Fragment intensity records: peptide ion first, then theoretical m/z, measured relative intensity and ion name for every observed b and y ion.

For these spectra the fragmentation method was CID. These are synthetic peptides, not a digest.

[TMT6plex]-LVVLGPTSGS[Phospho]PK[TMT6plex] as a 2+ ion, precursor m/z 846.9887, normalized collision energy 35
343.254 (12) b1
376.276 (34) y1
442.323 (16) b2
443.218 (5) y6^2
473.328 (100) y2
491.744 (2) y7^2
520.255 (2) y8^2
541.391 (24) b3
576.797 (1) y9^2
626.331 (5) y10^2
640.327 (5) y3
654.475 (37) b4
675.865 (3) y11^2
697.348 (3) y4
711.497 (38) b5
784.380 (15) y5
808.549 (13) b6
885.428 (8) y6
909.597 (5) b7
982.481 (8) y7
996.629 (5) b8
1039.502 (15) y8
1053.651 (2) b9
1152.586 (9) y9
1220.649 (5) b10
1251.655 (6) y10
1317.702 (13) b11
1350.723 (3) y11

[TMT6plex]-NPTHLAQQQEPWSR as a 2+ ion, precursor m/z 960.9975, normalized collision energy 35
344.213 (46) b1
441.266 (8) b2
448.230 (2) y3
496.280 (3) b7^2
529.754 (3) y8^2
542.314 (20) b3
545.283 (93) y4
560.309 (4) b8^2
624.338 (4) b9^2
674.326 (12) y5
679.372 (50) b4
688.860 (9) b10^2
690.344 (8) y11^2
737.386 (4) b11^2
740.868 (2) y12^2
789.395 (15) y13^2
792.457 (47) b5
802.384 (17) y6
830.426 (2) b12^2
863.494 (31) b6
873.942 (5) b13^2
930.443 (42) y7
991.552 (21) b7
1058.501 (35) y8
1119.611 (16) b8
1129.538 (100) y9
1242.623 (60) y10
1247.669 (18) b9
1376.712 (70) b10
1379.682 (35) y11
1480.729 (8) y12
1577.782 (97) y13
1659.844 (2) b12
1746.876 (5) b13

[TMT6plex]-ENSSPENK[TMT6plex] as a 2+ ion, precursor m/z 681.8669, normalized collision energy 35
358.711 (4) y4^2
359.213 (35) b1
376.276 (29) y1
402.227 (2) y5^2
473.256 (45) b2
490.319 (47) y2
502.764 (1) y7^2
560.288 (26) b3
619.361 (31) y3
647.320 (82) b4
716.414 (100) y4
744.373 (2) b5
803.446 (33) y5
873.415 (51) b6
890.478 (35) y6
987.458 (23) b7
1004.521 (35) y7

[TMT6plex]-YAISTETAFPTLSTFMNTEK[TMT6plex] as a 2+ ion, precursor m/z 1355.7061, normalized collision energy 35
393.234 (2) b1
464.271 (11) b2
505.318 (2) y2
577.355 (14) b3
606.366 (3) y3
664.387 (7) b4
720.409 (6) y4
765.434 (6) b5
851.449 (6) y5
894.477 (23) b6
995.525 (23) b7
998.518 (7) y6
1066.562 (38) b8
1067.532 (13) y17^2
1099.566 (8) y7
1186.598 (25) y8
1213.630 (75) b9
1299.682 (5) y9
1310.683 (1) b10
1400.729 (4) y10
1411.731 (3) b11
1497.782 (100) y11
1524.815 (3) b12
1611.847 (2) b13
1644.850 (35) y12
1715.888 (11) y13
1816.935 (12) y14
1945.978 (4) y15

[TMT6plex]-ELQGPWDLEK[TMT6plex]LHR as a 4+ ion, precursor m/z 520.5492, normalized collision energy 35
156.593 (1) y2^2
175.119 (4) y1
312.178 (5) y2
342.220 (10) y6^3
359.213 (5) b1
380.563 (2) y7^3
391.764 (10) y4^2
425.262 (4) y3
442.589 (2) y8^3
456.285 (37) y5^2
472.297 (20) b2
474.940 (100) y9^3
493.947 (73) y10^3
512.827 (30) y6^2
570.340 (61) y7^2
574.328 (2) y12^3
600.355 (32) b3
635.693 (11) b12^3
657.377 (41) b4
663.380 (21) y8^2
711.906 (37) y9^2
740.417 (60) y10^2
827.964 (2) b10^2
884.506 (5) b11^2
1055.536 (3) b7